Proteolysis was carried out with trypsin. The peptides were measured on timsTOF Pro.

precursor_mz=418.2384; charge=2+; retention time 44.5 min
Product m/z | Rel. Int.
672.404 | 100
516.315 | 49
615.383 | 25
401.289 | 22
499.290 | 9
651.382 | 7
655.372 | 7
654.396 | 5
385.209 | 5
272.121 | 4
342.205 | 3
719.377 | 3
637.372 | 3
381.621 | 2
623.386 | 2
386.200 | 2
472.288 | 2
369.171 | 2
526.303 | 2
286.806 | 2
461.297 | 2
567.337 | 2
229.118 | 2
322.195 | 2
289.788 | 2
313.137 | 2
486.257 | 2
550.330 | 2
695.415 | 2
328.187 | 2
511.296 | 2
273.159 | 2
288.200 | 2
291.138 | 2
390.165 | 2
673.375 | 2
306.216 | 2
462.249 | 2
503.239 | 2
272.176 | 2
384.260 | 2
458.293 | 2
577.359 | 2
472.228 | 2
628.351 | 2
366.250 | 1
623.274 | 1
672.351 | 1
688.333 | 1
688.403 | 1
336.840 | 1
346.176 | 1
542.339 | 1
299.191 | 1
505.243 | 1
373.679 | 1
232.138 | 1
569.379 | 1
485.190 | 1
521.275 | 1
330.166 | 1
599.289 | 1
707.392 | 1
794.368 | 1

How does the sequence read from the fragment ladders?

The precursor, m/z 418.2384 with charge state 2+, has neutral mass 834.462 Da.

y series (read from the C-terminus; start 19.018, water plus a proton):
y2 288.200: +269.182 = a gap that may be L/I + R (this step gives no order)
y3 401.289: +113.089 = L/I
y4 516.315: +115.026 = D
y5 615.383: +99.068 = V
y6 672.404: +57.021 = G
MH+ exceeds the last y ion by 163.07, corresponding to Y

So far the sequence reads YGVDL[gap 269.182], with masses in place of the unread parts. Leu and Ile weigh the same, so both are written L.

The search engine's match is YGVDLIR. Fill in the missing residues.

269.182 = IR (calculated 269.185)
Calculated mass 834.460 Da; observed 834.462 Da.

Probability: 0.99
Annotation:
288.20,y2 +IR
401.29,y3 +L
516.32,y4 +D
615.38,y5 +V
672.40,y6 +G
384.26,y3-NH3
499.29,y4-NH3
299.19,y5-H2O 2+
654.40,y6-H2O
655.37,y6-NH3
229.12,internal DL
328.19,internal VDL
342.21,internal DLI
385.21,internal GVDL